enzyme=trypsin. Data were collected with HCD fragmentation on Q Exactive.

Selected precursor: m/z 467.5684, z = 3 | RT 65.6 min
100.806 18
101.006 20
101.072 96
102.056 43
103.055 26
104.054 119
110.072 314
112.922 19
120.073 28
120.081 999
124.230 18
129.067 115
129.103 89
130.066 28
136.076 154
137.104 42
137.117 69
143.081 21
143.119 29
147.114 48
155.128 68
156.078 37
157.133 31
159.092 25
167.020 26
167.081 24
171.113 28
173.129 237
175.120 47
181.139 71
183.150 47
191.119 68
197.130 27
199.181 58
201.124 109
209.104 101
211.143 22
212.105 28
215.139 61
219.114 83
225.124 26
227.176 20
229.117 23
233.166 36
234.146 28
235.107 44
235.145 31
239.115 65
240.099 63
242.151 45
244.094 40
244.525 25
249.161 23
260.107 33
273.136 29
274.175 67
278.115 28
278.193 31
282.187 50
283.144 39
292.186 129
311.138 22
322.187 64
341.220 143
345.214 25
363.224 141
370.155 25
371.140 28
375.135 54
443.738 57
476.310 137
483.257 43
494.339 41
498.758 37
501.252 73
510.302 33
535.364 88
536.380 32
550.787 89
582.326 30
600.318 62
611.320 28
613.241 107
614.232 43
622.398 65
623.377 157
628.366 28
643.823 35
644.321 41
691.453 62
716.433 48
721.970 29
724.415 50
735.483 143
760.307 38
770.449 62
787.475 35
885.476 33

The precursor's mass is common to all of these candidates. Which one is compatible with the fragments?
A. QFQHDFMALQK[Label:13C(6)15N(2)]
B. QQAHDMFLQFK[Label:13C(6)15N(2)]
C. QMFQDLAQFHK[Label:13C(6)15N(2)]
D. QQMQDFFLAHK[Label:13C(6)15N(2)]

Candidate D. For the b and y ions, the match counts are 1 for A, 1 for B, 3 for C and 7 for D.

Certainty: high
Annotation:
a1 101.07
immonium M 104.05
immonium H 110.07
immonium F 120.08
y1-H2O 137.12
y1 155.13
int. AH 209.10
b2-H2O 239.12
b2-NH3 240.10
int. QD 244.09
int. QM 260.11
y2-H2O 274.18
y2 292.19
int. LAH 322.19
y3-H2O 345.21
y3 363.22
b3-H2O 370.16
b3-NH3 371.14
int. MQD 375.14
y4 476.31
y8-NH3++ 498.76
b5-H2O 613.24
b5-NH3 614.23
y5 623.38
b6-H2O 760.31
y6 770.45
y7 885.48